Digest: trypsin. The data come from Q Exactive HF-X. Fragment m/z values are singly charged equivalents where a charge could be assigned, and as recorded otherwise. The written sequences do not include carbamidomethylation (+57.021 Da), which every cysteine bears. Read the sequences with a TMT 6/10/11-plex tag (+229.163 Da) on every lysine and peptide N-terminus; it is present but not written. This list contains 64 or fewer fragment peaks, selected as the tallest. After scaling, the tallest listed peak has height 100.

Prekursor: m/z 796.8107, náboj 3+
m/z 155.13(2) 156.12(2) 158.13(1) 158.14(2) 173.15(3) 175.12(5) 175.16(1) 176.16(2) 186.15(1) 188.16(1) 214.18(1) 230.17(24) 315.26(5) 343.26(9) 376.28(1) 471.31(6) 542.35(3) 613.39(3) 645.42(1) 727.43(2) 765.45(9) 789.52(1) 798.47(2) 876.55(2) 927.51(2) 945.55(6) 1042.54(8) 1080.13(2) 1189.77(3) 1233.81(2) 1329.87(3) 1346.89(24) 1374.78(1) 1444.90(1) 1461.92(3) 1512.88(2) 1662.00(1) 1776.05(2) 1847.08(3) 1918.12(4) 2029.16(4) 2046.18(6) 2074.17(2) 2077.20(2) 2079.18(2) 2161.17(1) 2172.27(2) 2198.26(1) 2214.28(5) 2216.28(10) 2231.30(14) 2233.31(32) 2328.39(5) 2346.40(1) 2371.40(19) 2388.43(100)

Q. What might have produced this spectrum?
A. {"LQAANAEDIKSGKLSR": "secure, 99%"}

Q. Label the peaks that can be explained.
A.
175.12	y1
230.17	cleaved tag
315.26	a1
343.26	b1
471.31	b2
542.35	b3
613.39	b4
727.43	b5
789.52	y5
798.47	b6
876.55	y6
927.51	b7
1042.54	b8
1233.81	y7
1329.87	y8-NH3
1346.89	y8
1444.90	y9-NH3
1461.92	y9
1512.88	b10
1662.00	y11
1776.05	y12
1847.08	y13
1918.12	y14
2029.16	y15-NH3
2046.18	y15
2388.43	p

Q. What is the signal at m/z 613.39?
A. That peak, m/z 613.39, is b4: the first 4 residues (LQAA), charge 1+.

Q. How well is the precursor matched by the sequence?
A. Taking 796.8108 as the calculated m/z, the error equals -0.1 ppm.

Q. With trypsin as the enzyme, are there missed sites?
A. The sequence shows 2: after K10 and K13.